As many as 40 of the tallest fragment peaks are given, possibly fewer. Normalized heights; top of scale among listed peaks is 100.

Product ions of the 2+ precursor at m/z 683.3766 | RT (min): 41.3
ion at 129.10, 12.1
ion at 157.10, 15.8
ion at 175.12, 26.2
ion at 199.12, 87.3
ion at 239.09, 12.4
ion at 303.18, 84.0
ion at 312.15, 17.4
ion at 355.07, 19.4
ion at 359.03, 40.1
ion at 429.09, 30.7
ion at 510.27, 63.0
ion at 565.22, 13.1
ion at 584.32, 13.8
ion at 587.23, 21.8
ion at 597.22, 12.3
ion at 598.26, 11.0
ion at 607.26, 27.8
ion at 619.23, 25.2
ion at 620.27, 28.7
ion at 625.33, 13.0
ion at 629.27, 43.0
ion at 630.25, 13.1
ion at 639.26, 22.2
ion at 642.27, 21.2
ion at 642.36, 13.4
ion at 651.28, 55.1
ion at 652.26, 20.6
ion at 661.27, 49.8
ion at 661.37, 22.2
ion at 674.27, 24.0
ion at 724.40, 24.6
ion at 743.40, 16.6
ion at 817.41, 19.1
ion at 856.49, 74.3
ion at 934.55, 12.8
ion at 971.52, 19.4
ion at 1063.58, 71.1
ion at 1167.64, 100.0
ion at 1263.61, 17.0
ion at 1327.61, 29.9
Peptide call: [Acetyl]-RPVDITPLEQR
Assignment confidence: confident, 99%
Mods: acetylation on the N-terminus
Elemental formula: C59H100N18O19
Theoretical neutral mass: 1364.7412 Da
Precursor mass error: -1.9 ppm
Share of listed intensity explained: 50%
Protein: Coiled-coil domain-containing protein 90B, mitochondrial (CCDC90B, Q9GZT6)
Interpreted peaks:
y10: 1167.64
b1: 199.12
y2: 303.18
y7: 856.49
b9: 1063.58
b4: 510.27
y1: 175.12
b6: 724.40
y8: 971.52
internal-PVD: 312.15
y6: 743.40
y10²⁺: 584.32
y5: 642.36
y5-NH3: 625.33

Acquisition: The specimen is from Homo sapiens. Proteins were subjected to digestion with trypsin. Fragmentation used: HCD.